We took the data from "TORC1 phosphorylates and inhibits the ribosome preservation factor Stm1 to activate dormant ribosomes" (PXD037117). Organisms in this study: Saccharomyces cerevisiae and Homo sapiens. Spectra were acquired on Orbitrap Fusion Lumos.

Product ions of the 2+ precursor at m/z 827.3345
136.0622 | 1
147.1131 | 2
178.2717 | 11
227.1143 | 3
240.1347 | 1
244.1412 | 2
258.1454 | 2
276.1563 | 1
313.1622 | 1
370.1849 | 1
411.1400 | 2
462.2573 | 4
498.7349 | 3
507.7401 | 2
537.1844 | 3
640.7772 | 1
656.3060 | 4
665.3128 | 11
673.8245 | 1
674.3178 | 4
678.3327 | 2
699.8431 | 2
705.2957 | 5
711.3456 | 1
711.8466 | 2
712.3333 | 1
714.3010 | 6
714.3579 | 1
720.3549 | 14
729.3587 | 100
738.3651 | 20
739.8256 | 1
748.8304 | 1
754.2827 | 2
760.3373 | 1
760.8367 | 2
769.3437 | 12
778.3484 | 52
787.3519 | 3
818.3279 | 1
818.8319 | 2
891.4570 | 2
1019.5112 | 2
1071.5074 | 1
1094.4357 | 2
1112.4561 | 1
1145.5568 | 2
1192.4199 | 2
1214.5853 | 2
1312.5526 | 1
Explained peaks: 147.11 -> y1, 227.11 -> b2-NH3, 244.14 -> b2, 258.15 -> y2-H2O, 276.16 -> y2, 313.16 -> b3-H3PO4, 370.18 -> b4-H3PO4, 411.14 -> b3, 462.26 -> y4, 537.18 -> b5-H3PO4, 640.78 -> b12-H3PO4²⁺, 678.33 -> y6, 705.30 -> b13-H3PO4²⁺, 754.28 -> b13²⁺, 778.35 -> parent-H3PO4²⁺, 818.33 -> parent-H2O²⁺, 818.83 -> parent-NH3²⁺, 891.46 -> y8, 1019.51 -> y9, 1094.44 -> b10-H3PO4, 1145.56 -> y11-H3PO4, 1192.42 -> b10, 1312.55 -> y12-H3PO4
Leading candidate: SRS(ph)GS(ph)QGRTDSVEK
Posterior probability: 98%
Mods: phosphorylation on S3 and phosphorylation on S5
Formula: C57H102N22O31P2
Theoretical neutral mass: 1652.6557 Da
Matched intensity: 31%
Bonds covered: 8 of 13
Neutral mass: 1652.654 Da
Residues the ladder does not order: S1-R2, G4-S5, G7-R8, T9-D10, S11-V12